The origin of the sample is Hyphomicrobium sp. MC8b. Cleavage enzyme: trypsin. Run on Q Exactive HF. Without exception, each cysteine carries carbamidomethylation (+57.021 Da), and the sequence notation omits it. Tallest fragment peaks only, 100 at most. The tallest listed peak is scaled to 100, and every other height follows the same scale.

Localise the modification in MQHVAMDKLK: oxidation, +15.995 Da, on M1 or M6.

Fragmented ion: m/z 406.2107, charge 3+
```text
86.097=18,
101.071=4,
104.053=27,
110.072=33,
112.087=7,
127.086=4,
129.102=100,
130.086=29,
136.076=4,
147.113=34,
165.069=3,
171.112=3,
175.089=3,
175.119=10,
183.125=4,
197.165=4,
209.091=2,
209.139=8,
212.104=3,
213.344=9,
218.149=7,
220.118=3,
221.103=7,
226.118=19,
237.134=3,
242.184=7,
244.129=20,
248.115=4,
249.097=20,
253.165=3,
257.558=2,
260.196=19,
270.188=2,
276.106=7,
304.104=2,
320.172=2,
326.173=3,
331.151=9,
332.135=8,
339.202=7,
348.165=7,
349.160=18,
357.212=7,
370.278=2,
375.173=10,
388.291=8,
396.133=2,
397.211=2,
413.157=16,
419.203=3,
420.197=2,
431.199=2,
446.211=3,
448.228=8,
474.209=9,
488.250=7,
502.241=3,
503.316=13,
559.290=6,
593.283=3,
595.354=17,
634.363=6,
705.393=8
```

The location is M1: M[+15.9949]QHVAMDKLK. Take b2 at 276.106, b3 at 413.157 and y6 at 705.393: this evidence fits M1 and not M6.

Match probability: 0.99
Ion assignments: {"y1-H2O": 129.102, "y1": 147.113, "immonium H": 110.072, "y1-NH3": 130.086, "immonium M": 104.053, "y2": 260.196, "immonium L/I": 86.097, "b3-CH4SO": 349.160, "b3": 413.157, "y4": 503.316, "y3": 388.291, "b4-CH4SO": 448.228, "y6": 705.393, "int DKL": 357.212, "b2": 276.106, "int MDKL": 488.250, "y2-H2O": 242.184, "y5": 634.363, "immonium Q": 101.071, "b2-CH4SO": 212.104, "y3-H2O": 370.278, "b3-NH3": 396.133}